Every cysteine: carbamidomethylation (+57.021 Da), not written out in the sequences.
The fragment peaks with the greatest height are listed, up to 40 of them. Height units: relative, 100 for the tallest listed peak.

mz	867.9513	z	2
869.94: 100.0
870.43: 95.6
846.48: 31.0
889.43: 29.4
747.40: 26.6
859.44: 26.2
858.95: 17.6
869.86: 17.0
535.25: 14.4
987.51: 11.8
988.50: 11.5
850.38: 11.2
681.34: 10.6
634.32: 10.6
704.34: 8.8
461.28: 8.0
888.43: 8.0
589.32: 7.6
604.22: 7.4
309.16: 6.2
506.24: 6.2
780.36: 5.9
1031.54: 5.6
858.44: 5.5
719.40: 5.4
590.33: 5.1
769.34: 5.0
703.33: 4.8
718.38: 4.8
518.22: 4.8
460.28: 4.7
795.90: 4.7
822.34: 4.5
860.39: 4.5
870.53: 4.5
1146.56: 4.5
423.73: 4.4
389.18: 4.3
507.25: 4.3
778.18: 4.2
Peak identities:
ion	m/z
y4	460.28
y5 +E	589.32
y6 +N(+0.98)	704.34
y8 +GQ	889.43
y9 +V	988.50
b4	535.25
b5 +V	634.32
b6 +L	747.40
b7 +V	846.48
b7²⁺	423.73
b9 +GQ	1031.54
b10 +N(+0.98)	1146.56
b3-NH3	389.18
b4-NH3	518.22
a6	719.40
p-H2O²⁺	858.95
p-NH3²⁺	859.44
Interpretation: KYNEVLVGQN(+0.98)EELAK - 98%
Chemical formula: C76H123N19O27
Bond coverage: 7 of 14
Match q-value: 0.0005

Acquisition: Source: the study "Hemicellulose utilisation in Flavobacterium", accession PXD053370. Derived from Flavobacterium sp. F52. Conditions of this sample: strain: DSM2064 (UW101); material: whole cells; medium: minimal A medium with xyloglucan. The digesting enzyme was trypsin. The mass spectrometer was Orbitrap Fusion.